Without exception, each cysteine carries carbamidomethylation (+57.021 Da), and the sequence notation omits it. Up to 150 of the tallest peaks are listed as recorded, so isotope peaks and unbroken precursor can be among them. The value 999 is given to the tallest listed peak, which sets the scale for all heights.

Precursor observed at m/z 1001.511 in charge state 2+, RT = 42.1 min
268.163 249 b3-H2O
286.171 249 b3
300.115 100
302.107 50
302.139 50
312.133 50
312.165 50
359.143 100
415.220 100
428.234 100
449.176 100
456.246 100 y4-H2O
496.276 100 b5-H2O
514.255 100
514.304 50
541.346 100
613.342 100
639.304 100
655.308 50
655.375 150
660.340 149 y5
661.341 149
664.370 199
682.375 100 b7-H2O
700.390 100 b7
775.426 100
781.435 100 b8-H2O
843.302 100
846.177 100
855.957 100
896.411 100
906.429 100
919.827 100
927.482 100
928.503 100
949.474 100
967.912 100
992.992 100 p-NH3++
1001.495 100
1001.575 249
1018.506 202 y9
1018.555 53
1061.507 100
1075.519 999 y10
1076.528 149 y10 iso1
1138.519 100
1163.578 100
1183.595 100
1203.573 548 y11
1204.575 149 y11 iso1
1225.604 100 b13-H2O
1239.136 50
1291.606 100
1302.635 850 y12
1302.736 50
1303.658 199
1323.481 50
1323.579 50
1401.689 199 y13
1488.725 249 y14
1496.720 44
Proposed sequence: VSVLDSVVQGGDSVWEGLR (prob. 90%)
Formula: C87H140N24O30
Monoisotopic mass: 2001.0167 Da
Matched intensity: 53%
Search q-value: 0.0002
Observed mass: 2001.007 Da

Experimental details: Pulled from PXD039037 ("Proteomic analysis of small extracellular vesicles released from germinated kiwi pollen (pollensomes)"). This one is from Actinidia chinensis. Digestion was done with trypsin. MS instrument: TripleTOF 6600.